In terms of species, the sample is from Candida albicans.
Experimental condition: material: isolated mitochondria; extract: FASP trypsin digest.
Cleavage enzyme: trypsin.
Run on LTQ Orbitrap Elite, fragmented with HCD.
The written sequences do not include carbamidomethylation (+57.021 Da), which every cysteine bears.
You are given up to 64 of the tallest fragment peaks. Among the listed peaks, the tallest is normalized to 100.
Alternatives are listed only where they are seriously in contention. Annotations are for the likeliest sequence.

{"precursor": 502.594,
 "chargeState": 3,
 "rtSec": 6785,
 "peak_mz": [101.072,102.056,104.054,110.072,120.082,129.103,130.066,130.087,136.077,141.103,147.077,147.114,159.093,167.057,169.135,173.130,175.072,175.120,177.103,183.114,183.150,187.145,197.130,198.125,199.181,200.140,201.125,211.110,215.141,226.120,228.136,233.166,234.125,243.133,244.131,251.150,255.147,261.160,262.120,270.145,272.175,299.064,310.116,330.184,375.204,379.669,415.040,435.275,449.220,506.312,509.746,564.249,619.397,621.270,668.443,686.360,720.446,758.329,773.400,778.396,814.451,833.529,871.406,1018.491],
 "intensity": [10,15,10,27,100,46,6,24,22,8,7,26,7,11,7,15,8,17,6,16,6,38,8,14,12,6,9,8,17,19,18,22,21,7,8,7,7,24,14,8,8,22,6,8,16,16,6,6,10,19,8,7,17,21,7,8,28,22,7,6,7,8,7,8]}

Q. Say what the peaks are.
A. [(147.114, "y1 +K"), (261.160, "y2 +N"), (449.220, "y4 +GM"), (564.249, "y5 +N[Deamidated]"), (621.270, "y6 +G"), (758.329, "y7 +H"), (379.669, "y7²⁺"), (1018.491, "y9 +FL"), (509.746, "y9²⁺"), (228.136, "b2 +IN"), (375.204, "b3 +F"), (129.103, "y1-H2O"), (130.087, "y1-NH3"), (244.131, "y2-NH3"), (211.110, "b2-NH3"), (200.140, "a2"), (310.116, "HGN[Deamidated] internal"), (104.054, "imm. M"), (110.072, "imm. H"), (120.082, "imm. F")]

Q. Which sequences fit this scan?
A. INFLFLHGN[Deamidated]GMNK [almost certain, 99%]

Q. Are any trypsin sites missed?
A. None were missed.

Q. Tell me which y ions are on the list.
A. y1, y2, y4, y5, y6, y7 and y9.

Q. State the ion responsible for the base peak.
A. The ion at m/z 120.082 is imm. F, corresponding to the immonium ion of phenylalanine.

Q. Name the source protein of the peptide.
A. AB hydrolase-1 domain-containing protein (CAALFM_C208390WA, Q59K70), residues 63 to 75.